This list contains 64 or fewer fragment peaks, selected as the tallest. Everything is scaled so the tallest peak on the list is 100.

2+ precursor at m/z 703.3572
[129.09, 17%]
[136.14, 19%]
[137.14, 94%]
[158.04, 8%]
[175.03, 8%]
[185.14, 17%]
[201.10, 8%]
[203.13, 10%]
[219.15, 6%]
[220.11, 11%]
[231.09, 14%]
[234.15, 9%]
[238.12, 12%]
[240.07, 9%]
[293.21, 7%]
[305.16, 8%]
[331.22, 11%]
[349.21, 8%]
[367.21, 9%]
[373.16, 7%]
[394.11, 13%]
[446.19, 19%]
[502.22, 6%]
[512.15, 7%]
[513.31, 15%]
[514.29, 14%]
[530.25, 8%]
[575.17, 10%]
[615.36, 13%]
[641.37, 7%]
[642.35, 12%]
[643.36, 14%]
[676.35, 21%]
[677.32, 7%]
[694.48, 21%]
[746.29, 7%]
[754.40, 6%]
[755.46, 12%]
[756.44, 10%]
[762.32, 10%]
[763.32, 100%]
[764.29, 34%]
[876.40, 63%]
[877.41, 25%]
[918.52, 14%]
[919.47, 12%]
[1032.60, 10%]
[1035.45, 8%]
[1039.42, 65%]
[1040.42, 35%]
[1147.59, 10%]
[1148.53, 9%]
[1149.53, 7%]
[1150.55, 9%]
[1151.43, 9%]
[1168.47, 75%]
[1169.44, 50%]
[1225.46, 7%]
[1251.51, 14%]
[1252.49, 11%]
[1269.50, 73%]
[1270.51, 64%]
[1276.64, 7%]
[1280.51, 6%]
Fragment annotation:
mz,ion
185.14,y1
446.19,y3
575.17,y4
676.35,y5
763.32,y6
876.40,y7
1039.42,y8
1168.47,y9
1269.50,y10
238.12,b2
367.21,b3
530.25,b4
643.36,b5
746.29,y6-NH3
373.16,y6-H2O(2+)
1150.55,y9-H2O
1251.51,y10-H2O
220.11,b2-H2O
349.21,b3-H2O
512.15,b4-H2O
513.31,b4-NH3
502.22,a4
615.36,a5
694.48,prec-H2O(2+)
136.14,imm. Y
677.32,y5+i
764.29,y6+i
877.41,y7+i
1040.42,y8+i
1169.44,y9+i
1270.51,y10+i
ID: K[Label:13C(6)15N(2)]TEYISTEFNR[Label:13C(6)15N(4)], probability 0.99
Precursor mass error: -0.4 ppm
Explained intensity: 67%
Backbone bonds with an ion: 9 of 10
Source protein: RNA polymerase II-associated factor 1 homolog (PAF1, Q8N7H5)
Location: 133-143
Neutral mass: 1404.700 Da

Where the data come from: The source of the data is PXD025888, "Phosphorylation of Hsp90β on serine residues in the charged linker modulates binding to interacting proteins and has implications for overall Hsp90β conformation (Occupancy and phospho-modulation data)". Sample origin: Homo sapiens. Mass spectrometer used: Orbitrap Fusion. Fragment tolerance: 0.5 m/z.